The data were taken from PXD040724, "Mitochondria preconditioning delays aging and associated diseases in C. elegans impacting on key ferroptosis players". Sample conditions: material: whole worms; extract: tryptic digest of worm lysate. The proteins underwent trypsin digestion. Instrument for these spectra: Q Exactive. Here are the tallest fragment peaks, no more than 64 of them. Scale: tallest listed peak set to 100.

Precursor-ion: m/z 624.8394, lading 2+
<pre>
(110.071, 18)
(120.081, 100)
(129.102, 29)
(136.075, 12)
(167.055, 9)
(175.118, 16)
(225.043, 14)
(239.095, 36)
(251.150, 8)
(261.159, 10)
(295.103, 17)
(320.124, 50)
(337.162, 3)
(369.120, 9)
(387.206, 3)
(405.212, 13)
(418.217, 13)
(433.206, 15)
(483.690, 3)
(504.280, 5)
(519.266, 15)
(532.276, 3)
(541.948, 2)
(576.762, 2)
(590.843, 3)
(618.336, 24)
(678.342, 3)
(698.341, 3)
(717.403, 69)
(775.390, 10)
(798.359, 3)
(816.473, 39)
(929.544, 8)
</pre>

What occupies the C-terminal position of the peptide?
That is arginine (R).

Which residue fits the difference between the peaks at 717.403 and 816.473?
Taking the difference yields 99.070, in agreement with valine (V), residue mass 99.068.

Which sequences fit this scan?
1) GDFLVVVTGWR, 99%

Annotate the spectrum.
- 120.081: immonium F
- 175.118: y1+
- 261.159: internal FL
- 320.124: b3+
- 405.212: a4+
- 418.217: y3+
- 433.206: b4+
- 504.280: a5+
- 519.266: y4+
- 532.276: b5+
- 618.336: y5+
- 717.403: y6+
- 816.473: y7+
- 929.544: y8+